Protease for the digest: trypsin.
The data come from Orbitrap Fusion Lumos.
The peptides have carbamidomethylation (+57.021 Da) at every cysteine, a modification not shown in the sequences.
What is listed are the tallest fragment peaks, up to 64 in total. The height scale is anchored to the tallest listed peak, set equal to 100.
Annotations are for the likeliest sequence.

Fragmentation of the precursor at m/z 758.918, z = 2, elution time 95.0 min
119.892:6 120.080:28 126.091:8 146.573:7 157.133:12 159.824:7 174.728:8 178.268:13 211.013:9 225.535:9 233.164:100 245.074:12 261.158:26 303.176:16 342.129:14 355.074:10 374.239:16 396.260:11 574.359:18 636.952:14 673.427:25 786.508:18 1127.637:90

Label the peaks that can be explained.
374.239 -> y3 | 574.359 -> y5 | 673.427 -> y6 | 786.508 -> y7 | 1127.637 -> y10 | 261.158 -> b2 | 233.164 -> a2 | 342.129 -> int(EPD) | 120.080 -> imm. F

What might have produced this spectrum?
FIEPDEIVTVNIK 0.99

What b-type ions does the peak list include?
b2.

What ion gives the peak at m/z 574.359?
m/z 574.359 = y5; the last 5 residues (TVNIK), charge 1+.

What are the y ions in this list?
y3, y5, y6, y7 and y10.